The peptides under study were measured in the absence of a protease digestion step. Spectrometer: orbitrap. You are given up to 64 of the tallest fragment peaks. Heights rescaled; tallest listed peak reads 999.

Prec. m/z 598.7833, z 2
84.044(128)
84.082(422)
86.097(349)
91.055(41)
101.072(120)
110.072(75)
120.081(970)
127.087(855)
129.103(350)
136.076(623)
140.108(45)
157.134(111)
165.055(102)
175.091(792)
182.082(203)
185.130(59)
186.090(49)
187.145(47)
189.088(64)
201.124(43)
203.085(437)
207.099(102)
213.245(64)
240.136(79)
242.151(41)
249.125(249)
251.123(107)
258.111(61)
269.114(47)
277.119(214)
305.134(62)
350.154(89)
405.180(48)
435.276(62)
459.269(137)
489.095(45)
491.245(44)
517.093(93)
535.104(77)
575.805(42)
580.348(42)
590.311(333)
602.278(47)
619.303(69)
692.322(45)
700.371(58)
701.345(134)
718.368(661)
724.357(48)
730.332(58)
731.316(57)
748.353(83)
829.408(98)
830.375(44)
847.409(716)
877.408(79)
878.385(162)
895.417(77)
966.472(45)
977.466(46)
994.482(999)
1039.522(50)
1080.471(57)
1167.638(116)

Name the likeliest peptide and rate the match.
AMFEQMRANV [confident, 99%]

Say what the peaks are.
459.269,y4
590.311,y5
718.368,y6
847.409,y7
994.482,y8
203.085,b2
350.154,b3
701.345,y6-NH3
829.408,y7-H2O
175.091,a2
249.125,int. FE-CO
258.111,int. EQ
277.119,int. FE
405.180,int. FEQ
84.044,Imm-E-H2O
101.072,Imm-Q
120.081,Imm-F

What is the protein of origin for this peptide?
Eukaryotic translation initiation factor 3 subunit K (EIF3K, Q9UBQ5), residues 2 to 11.

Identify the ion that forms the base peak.
m/z 994.482 corresponds to y8, i.e. the last 8 residues (FEQMRANV), charge 1+.

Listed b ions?
b2 and b3.

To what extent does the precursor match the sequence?
The error is +3.5 ppm, given a calculated m/z of 598.7812.